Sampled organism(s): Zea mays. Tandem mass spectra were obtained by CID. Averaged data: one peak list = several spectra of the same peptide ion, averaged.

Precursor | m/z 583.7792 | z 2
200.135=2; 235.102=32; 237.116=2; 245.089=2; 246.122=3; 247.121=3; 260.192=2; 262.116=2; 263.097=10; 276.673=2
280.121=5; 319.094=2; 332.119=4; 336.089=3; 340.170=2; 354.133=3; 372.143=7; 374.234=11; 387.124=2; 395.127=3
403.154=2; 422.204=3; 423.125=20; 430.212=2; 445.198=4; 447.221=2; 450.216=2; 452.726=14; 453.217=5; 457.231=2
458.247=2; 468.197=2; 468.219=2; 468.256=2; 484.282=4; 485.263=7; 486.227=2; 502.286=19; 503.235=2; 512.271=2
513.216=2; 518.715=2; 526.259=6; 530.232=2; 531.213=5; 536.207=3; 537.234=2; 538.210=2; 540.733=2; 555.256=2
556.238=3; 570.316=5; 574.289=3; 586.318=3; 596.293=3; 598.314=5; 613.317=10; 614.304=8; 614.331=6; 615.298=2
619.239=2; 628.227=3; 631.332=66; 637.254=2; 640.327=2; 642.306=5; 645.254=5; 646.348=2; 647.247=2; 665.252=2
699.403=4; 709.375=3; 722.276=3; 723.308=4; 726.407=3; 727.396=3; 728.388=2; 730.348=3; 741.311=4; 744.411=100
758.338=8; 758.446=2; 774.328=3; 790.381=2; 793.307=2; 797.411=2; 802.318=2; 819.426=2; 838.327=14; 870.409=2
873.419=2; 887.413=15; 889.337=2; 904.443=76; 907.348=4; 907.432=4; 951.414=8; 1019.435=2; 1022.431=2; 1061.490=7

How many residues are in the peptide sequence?
9 residues in total.

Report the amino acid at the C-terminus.
Lysine, i.e. K.

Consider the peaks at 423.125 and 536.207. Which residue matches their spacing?
The spacing of 113.082 matches leucine or isoleucine (L/I), whose residue mass is 113.084.

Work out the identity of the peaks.
y2 260.192
y3 374.234
y4 502.286
y5 631.332
y6 744.411
y7 904.443
y7(2+) 452.726
y8(2+) 526.259
b2 263.097
b3 423.125
b4 536.207
b5 665.252
b6 793.307
b7 907.348
y4-H2O 484.282
y4-NH3 485.263
y5-H2O 613.317
y5-NH3 614.304
y6-H2O 726.407
y6-NH3 727.396
y7-NH3 887.413
b2-H2O 245.089
b5-H2O 647.247
b7-H2O 889.337
a2 235.102
a3 395.127
a5 637.254
int. EQN-H2O 354.133
int. EQN 372.143
int. C[Carbamidomethyl]LE 403.154
int. C[Carbamidomethyl]LEQ 531.213
y5-H2O 13C 614.331
y5-NH3 13C 615.298
y6-NH3 13C 728.388

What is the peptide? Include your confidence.
DFC[Carbamidomethyl]LEQNIK (0.99)

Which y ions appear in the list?
y2, y3, y4, y5, y6, y7 and y8.

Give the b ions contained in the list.
b2, b3, b4, b5, b6 and b7.

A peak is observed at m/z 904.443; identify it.
You are looking at y7 at m/z 904.443, which corresponds to the last 7 residues (CLEQNIK), charge 1+.